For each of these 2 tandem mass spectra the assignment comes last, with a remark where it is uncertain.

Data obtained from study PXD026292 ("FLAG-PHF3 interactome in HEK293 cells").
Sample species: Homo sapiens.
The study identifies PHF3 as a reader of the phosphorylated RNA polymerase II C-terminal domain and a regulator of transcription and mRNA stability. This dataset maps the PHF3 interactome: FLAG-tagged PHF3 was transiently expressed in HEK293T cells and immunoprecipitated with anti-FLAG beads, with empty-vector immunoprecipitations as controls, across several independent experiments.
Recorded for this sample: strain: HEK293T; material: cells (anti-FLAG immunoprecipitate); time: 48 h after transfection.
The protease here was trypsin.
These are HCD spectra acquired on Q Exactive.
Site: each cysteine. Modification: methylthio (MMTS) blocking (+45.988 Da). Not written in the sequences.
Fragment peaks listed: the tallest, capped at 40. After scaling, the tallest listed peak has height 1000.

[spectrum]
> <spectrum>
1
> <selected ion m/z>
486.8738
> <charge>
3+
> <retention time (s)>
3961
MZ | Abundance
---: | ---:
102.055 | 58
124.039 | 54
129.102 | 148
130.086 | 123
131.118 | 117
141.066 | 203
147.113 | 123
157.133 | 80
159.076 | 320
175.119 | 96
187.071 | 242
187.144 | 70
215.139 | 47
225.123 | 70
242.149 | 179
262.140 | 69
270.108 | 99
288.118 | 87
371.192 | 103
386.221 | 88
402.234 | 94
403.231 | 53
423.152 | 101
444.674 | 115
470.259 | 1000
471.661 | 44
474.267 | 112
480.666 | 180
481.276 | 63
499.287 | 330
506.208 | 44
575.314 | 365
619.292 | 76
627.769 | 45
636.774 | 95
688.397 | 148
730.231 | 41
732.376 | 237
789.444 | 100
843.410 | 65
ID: GEATVSFDDPPSAK and a calcium ion in place of two protons (+37.947 Da), position not fixed by the fragments (toss-up, 40%)
Observed mass: 1457.600 Da
Fragment matches:
m/z 102.055: imm E
m/z 129.102: y1-H2O
m/z 130.086: y1-NH3
m/z 147.113: y1
m/z 159.076: a2
m/z 187.071: b2
m/z 402.234: y4
m/z 481.276: y5-H2O
m/z 499.287: y5
m/z 627.769: y12-H2O 2+
m/z 636.774: y12 2+

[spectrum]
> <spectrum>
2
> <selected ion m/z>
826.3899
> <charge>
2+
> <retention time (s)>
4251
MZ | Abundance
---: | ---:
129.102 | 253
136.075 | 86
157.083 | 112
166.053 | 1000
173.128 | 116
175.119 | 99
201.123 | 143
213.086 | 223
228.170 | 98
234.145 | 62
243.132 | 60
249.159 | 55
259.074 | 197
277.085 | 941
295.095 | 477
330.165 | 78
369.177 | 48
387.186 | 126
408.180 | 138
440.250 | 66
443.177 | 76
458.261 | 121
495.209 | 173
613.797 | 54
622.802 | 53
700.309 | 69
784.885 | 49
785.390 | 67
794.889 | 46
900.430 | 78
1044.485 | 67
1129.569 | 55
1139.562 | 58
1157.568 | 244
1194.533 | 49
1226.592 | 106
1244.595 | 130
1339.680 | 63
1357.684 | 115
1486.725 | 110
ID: VKTEPTEDSGISLEM(ox) (near certain, 98%)
Calculated monoisotopic mass: 1650.7658 Da
Matched intensity: 75%
Source protein: General transcription factor II-I (GTF2I, P78347)
Residues: 220-234
Observed mass: 1650.765 Da
Fragment matches:
m/z 166.053: y1
m/z 173.128: internal IS-CO
m/z 201.123: internal IS
m/z 228.170: b2
m/z 243.132: internal LE
m/z 277.085: y2-H2O
m/z 295.095: y2
m/z 330.165: internal SLE
m/z 408.180: y3
m/z 440.250: b4-H2O
m/z 443.177: internal PTED
m/z 458.261: b4
m/z 495.209: y4
m/z 613.797: b12-H2O 2+
m/z 622.802: b12 2+
m/z 900.430: b8
m/z 1044.485: b10
m/z 1129.569: a11
m/z 1139.562: b11-H2O
m/z 1157.568: b11
m/z 1226.592: b12-H2O
m/z 1244.595: b12
m/z 1339.680: b13-H2O
m/z 1357.684: b13
m/z 1486.725: b14